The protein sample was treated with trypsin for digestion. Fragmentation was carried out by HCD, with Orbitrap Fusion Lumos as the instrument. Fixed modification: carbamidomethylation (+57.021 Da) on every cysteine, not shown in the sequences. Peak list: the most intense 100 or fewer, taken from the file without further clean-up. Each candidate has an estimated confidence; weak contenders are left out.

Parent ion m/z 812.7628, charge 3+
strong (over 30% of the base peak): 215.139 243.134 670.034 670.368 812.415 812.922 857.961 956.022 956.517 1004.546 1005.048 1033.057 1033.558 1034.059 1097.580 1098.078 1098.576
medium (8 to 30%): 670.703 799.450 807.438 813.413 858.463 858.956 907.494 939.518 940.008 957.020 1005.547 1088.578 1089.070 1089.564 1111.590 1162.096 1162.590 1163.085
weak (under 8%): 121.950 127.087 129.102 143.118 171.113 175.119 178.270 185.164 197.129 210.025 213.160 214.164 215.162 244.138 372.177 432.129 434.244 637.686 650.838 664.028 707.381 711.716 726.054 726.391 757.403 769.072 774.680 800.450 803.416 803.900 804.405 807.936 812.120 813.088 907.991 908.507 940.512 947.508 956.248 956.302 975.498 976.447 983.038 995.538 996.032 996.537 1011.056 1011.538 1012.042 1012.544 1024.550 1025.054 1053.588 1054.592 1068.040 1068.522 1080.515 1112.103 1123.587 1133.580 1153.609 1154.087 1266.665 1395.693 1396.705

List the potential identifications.
LEEGPPVTTVLTREDGLKYYR
Chance of being right: 0.99

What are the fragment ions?
143.118 (internal-GL-CO) | 171.113 (internal-GL) | 175.119 (y1) | 185.164 (internal-VL-CO) | 197.129 (internal-PV) | 213.160 (internal-VL) | 215.139 (a2) | 243.134 (b2) | 244.138 (b2 iso1) | 372.177 (b3) | 650.838 (y10^2+) | 707.381 (y11^2+) | 799.450 (y6) | 800.450 (y6 iso1) | 807.438 (y13^2+) | 807.936 (y13^2+ iso1) | 857.961 (y14^2+) | 858.463 (y14^2+ iso1) | 907.494 (y15^2+) | 907.991 (y15^2+ iso1) | 947.508 (y16-NH3^2+) | 956.022 (y16^2+) | 956.517 (y16^2+ iso1) | 957.020 (y16^2+ iso2) | 995.538 (y17-H2O^2+) | 996.032 (y17-H2O^2+ iso1) | 996.537 (y17-H2O^2+ iso2) | 1004.546 (y17^2+) | 1005.048 (y17^2+ iso1) | 1005.547 (y17^2+ iso2) | 1024.550 (y18-NH3^2+) | 1025.054 (y18-NH3^2+ iso1) | 1033.057 (y18^2+) | 1033.558 (y18^2+ iso1) | 1034.059 (y18^2+ iso2) | 1088.578 (y19-H2O^2+) | 1097.580 (y19^2+) | 1098.078 (y19^2+ iso1) | 1098.576 (y19^2+ iso2) | 1162.096 (y20^2+) | 1162.590 (y20^2+ iso1) | 1163.085 (y20^2+ iso2)